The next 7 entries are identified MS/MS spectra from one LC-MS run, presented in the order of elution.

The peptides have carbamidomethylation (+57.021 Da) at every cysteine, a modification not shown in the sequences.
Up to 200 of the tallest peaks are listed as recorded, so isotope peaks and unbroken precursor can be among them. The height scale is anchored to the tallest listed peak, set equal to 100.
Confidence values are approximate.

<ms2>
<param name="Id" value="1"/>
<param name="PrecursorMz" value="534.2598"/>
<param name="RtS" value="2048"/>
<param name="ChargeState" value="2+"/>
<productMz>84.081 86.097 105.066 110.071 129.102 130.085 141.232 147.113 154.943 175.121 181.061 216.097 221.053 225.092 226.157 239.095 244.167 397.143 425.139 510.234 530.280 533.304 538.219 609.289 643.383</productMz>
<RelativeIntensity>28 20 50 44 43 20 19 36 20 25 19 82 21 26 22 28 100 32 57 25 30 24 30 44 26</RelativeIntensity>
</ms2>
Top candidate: GDDHIANTPK
P(correct): 0.90
Chemical formula: C44H70N14O17; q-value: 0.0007; Observed mass: 1066.505 Da; Order taken from the database: G1-H4, A6-T8
Fragment ions: immonium K-NH3 at 84.08; immonium L/I at 86.10; immonium H at 110.07; y(1)-H2O at 129.10; y(1)-NH3 at 130.09; y(1) at 147.11; y(2)-H2O at 226.16; y(2) at 244.17; a(4) at 397.14; b(4) at 425.14; a(5) at 510.23; b(5) at 538.22; y(6) at 643.38

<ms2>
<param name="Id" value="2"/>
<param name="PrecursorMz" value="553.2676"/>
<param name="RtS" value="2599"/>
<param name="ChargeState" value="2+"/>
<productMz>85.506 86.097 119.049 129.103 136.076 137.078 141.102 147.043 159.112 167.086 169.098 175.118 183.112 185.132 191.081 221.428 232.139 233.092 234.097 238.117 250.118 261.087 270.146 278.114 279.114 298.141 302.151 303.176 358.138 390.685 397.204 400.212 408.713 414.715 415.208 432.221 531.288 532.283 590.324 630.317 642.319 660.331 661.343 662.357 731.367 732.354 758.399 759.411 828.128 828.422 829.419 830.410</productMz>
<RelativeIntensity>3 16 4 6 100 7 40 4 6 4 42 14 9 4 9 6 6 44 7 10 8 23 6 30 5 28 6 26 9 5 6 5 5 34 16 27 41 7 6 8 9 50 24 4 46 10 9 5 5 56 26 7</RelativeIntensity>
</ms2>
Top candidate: YNPAEVEAGR
P(correct): 0.99
Chemical formula: C47H72N14O17; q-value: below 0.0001; Observed mass: 1104.521 Da; Order taken from the database: Y1-N2
Fragment ions: immonium Y at 136.08; immonium Y iso1 at 137.08; int(PA-CO) at 141.10; int(PA) at 169.10; y(1) at 175.12; y(2) at 232.14; a(2) at 250.12; b(2)-NH3 at 261.09; b(2) at 278.11; int(PAE) at 298.14; y(3) at 303.18; b(3)-NH3 at 358.14; int(PAEV) at 397.20; y(8)^2+ at 414.72; y(4) at 432.22; y(5) at 531.29; y(6)-H2O at 642.32; y(6) at 660.33; y(7) at 731.37; y(8) at 828.42; y(8) iso1 at 829.42

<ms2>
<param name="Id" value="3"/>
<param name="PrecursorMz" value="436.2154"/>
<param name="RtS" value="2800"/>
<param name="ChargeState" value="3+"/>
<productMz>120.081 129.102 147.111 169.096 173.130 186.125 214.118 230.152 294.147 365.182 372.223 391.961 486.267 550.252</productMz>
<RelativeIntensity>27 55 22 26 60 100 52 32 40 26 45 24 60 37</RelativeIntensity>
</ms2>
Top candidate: NVTVDEVNAAM[+15.9949]K
P(correct): 0.90
Chemical formula: C53H91N15O21S; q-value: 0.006; Observed mass: 1305.624 Da; Order taken from the database: N1-V2, T3-A9
Fragment ions: y(1)-H2O at 129.10; y(1) at 147.11; a(2) at 186.13; b(2) at 214.12; y(2)-CH4SO at 230.15; y(2) at 294.15; y(3) at 365.18; y(4)-CH4SO at 372.22; y(5)-CH4SO at 486.27

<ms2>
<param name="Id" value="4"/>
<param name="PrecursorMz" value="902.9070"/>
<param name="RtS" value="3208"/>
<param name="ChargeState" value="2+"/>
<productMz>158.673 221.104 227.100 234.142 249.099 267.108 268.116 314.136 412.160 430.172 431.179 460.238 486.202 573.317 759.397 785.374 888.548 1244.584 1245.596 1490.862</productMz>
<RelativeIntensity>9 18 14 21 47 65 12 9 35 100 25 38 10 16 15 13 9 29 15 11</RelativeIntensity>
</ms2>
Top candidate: EHYMPTSAEGELPESK
P(correct): 0.90
Chemical formula: C77H117N19O29S; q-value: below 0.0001; Observed mass: 1803.799 Da; Order taken from the database: E1-H2, P5-E9, G10-E11, P13-E14, S15-K16
Fragment ions: int(PE) at 227.10; y(2) at 234.14; b(2)-H2O at 249.10; b(2) at 267.11; b(3)-H2O at 412.16; b(3) at 430.17; b(3) iso1 at 431.18; y(4) at 460.24; y(5) at 573.32; y(7) at 759.40; y(12) at 1244.58; y(12) iso1 at 1245.60

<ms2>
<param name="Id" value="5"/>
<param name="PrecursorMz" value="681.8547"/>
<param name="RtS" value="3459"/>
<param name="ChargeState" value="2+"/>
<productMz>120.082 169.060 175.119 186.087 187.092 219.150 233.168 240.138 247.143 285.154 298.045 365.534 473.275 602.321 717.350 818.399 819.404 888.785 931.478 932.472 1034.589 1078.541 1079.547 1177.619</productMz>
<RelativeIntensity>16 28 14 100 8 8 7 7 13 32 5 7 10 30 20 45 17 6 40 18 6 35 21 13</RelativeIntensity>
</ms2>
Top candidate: GQVFLTDEQVAR
P(correct): 0.99
Chemical formula: C59H95N17O20; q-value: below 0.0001; Observed mass: 1361.695 Da; Order taken from the database: G1-Q2, Q9-A11
Fragment ions: immonium F at 120.08; b(2)-NH3 at 169.06; y(1) at 175.12; b(2) at 186.09; b(2) iso1 at 187.09; int(VF-CO) at 219.15; int(VF) at 247.14; b(3) at 285.15; y(4) at 473.28; y(5) at 602.32; y(6) at 717.35; y(7) at 818.40; y(7) iso1 at 819.40; y(8) at 931.48; y(9) at 1078.54; y(9) iso1 at 1079.55; y(10) at 1177.62

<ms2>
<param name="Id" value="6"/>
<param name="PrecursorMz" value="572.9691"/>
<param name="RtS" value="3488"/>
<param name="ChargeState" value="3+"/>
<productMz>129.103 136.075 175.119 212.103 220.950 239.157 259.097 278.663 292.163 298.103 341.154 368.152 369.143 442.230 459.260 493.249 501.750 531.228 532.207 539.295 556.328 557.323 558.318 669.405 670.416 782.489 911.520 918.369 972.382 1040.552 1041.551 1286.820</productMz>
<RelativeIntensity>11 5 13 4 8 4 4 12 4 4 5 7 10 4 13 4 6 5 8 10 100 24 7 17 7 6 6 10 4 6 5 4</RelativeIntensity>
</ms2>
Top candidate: QDAAYKEEILPNAVR
P(correct): 0.90
Chemical formula: C75H121N21O25; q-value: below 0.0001; Observed mass: 1715.885 Da; Order taken from the database: Q1-E7, N12-V14
Fragment ions: immonium Y at 136.08; y(1) at 175.12; int(PN) at 212.10; y(5)^2+ at 278.66; int(YK) at 292.16; b(3)-NH3 at 298.10; b(4)-H2O at 368.15; b(4)-NH3 at 369.14; y(4) at 459.26; b(5)-NH3 at 532.21; y(5)-NH3 at 539.30; y(5) at 556.33; y(6) at 669.41; y(7) at 782.49; y(8) at 911.52; b(8)-NH3 at 918.37

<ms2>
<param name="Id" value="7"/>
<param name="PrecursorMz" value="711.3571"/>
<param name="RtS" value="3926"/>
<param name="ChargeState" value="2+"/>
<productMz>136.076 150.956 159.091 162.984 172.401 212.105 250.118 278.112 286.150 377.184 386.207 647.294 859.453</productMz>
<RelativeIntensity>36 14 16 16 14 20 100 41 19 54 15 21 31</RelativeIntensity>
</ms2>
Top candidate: NYVWIVDEQQK
P(correct): 0.90
Chemical formula: C65H96N16O20; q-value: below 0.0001; Observed mass: 1420.700 Da; Order taken from the database: N1-Y2, I5-V6, D7-K11
Fragment ions: immonium Y at 136.08; immonium W at 159.09; a(2) at 250.12; b(2) at 278.11; b(3) at 377.18; y(3)-NH3 at 386.21; y(5) at 647.29; y(7) at 859.45

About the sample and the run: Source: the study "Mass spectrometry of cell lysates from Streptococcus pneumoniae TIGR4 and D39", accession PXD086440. Organisms in this study: Streptococcus pneumoniae TIGR4 and Streptococcus pneumoniae D39. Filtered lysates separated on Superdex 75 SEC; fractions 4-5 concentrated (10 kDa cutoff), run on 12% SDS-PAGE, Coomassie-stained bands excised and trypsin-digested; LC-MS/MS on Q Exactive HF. Proteolytic enzyme: trypsin. Measured on Q Exactive HF.